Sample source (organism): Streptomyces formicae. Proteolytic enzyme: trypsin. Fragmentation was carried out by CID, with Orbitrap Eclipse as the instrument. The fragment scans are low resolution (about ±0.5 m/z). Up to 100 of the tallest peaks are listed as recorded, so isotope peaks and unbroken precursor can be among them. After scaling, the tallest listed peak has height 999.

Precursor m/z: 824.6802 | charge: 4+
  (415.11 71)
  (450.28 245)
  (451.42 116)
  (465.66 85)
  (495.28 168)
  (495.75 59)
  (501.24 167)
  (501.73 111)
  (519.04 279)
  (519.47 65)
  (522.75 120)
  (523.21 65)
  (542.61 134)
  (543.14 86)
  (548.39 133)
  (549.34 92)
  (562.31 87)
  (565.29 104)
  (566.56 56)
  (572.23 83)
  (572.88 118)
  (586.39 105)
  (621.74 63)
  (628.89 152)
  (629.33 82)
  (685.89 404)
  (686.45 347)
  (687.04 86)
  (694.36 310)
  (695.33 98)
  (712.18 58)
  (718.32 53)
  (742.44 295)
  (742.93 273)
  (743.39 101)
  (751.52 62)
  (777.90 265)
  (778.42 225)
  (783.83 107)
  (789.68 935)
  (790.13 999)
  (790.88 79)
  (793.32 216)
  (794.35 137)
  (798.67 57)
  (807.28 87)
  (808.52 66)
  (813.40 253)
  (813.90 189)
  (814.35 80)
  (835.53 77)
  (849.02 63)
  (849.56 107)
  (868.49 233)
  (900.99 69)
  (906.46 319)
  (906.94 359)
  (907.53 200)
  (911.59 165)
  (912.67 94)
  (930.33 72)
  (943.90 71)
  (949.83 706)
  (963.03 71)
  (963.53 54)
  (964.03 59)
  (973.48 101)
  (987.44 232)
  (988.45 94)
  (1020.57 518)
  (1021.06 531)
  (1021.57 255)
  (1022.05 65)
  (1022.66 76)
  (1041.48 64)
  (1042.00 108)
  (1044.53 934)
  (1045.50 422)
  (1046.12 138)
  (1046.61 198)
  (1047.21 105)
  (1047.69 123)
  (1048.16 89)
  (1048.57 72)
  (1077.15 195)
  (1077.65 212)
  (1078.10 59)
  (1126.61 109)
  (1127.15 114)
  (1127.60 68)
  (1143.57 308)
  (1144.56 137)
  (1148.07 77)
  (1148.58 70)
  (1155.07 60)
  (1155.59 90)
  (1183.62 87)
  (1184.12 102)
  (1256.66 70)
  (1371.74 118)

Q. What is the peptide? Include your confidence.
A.
1) [TMTpro]-AADRPADVAAQIAAADLDLVGGHVEDAFGR | 99%

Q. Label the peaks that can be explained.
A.
| m/z | ion |
|---|---|
| 450.28 | y4 |
| 501.24 | b7^2+ |
| 522.75 | y10^2+ |
| 562.31 | b3 |
| 565.29 | y5 |
| 586.39 | b9^2+ |
| 628.89 | y12^2+ |
| 685.89 | b11^2+ |
| 694.36 | y6 |
| 695.33 | y6 isotope |
| 718.32 | b4 |
| 742.44 | b12^2+ |
| 793.32 | y7 |
| 794.35 | y7 isotope |
| 849.02 | b15^2+ |
| 868.49 | b6-18 or b24^3+ |
| 906.46 | b16^2+ |
| 906.94 | y18^2+ |
| 930.33 | y8 |
| 949.83 | b26^3+ |
| 963.03 | b17^2+ |
| 987.44 | y9 |
| 988.45 | y9 isotope |
| 1020.57 | b18^2+ |
| 1044.53 | y10 |
| 1045.50 | y10 isotope |
| 1077.15 | b19^2+ |
| 1126.61 | b20^2+ or y11-17 |
| 1143.57 | y11 |
| 1144.56 | y11 isotope |
| 1148.07 | y23^2+ |
| 1155.07 | b21^2+ |
| 1184.12 | b22^2+ |
| 1256.66 | y12 |
| 1371.74 | y13 |

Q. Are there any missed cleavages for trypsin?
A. None.

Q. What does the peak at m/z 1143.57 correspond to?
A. Peak m/z 1143.57 -> y11: the last 11 residues (VGGHVEDAFGR), charge 1+.

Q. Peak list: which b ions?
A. b3, b4, b7, b9, b11, b12, b15, b16, b17, b18, b19, b21, b22 and b26.